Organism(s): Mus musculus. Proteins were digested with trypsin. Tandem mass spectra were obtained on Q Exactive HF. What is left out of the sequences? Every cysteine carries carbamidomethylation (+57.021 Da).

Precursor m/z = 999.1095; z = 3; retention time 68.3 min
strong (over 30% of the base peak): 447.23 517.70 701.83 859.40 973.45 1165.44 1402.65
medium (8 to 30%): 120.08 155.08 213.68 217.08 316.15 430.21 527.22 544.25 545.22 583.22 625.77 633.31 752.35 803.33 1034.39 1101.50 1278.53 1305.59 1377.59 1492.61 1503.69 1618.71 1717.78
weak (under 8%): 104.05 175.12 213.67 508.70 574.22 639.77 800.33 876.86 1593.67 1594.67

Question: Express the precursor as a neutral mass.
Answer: It comes to 2994.307 Da, via (m/z − 1.00728) × 3.

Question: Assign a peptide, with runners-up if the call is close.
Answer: SSQHSLCSM(+15.99)MIVDTPGFQNPEWGGSAR
Estimated confidence: 95%

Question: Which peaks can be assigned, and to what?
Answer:
104.05,imm M
120.08,imm F
155.08,internal-PG
175.12,y1
217.08,internal-DT
316.15,internal-VDT
430.21,y8^2+
447.23,y5
508.70,b9-H2O^2+
517.70,b9^2+
527.22,b5
544.25,internal-PGFQN
574.22,b10-H2O^2+
583.22,b10^2+
633.31,y6
639.77,b11^2+
701.83,y13^2+
752.35,y14^2+
800.33,b7
859.40,y8
973.45,y9
1034.39,b9
1101.50,y10
1165.44,b10
1278.53,b11
1305.59,y12
1377.59,b12
1402.65,y13
1492.61,b13
1503.69,y14
1593.67,b14
1594.67,b14 M+1
1618.71,y15
1717.78,y16